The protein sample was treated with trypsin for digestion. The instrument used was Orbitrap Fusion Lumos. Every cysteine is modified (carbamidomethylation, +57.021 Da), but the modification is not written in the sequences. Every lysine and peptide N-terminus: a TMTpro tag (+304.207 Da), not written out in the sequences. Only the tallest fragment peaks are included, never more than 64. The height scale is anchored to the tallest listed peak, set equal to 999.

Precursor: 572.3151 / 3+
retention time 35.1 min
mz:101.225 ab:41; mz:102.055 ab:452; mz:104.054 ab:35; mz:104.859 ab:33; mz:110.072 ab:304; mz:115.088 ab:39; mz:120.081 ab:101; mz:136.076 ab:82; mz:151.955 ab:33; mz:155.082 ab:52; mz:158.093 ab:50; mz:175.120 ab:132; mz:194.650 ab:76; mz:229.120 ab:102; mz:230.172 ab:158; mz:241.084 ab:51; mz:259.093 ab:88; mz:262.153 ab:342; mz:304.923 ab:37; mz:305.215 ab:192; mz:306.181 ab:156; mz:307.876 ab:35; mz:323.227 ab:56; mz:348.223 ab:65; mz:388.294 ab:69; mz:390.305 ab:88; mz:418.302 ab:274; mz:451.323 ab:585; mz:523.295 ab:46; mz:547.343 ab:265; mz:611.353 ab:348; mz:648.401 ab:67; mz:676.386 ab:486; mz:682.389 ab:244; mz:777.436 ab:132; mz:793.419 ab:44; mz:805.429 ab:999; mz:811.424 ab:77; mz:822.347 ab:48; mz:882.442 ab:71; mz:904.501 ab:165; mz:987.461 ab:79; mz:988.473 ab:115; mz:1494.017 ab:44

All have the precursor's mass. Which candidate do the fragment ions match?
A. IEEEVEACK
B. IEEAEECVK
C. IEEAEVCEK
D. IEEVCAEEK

A, namely IEEEVEACK.

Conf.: near certain
Peak identities: 102.055 is imm. E, 229.120 is internal-EV, 241.084 is internal-EE-H2O, 259.093 is internal-EE, 305.215 is whole tag, 306.181 is y2(2+), 390.305 is a1, 418.302 is b1, 451.323 is y1, 547.343 is b2, 611.353 is y2, 676.386 is b3, 682.389 is y3, 777.436 is a4, 793.419 is y4-H2O, 805.429 is b4, 811.424 is y4, 904.501 is b5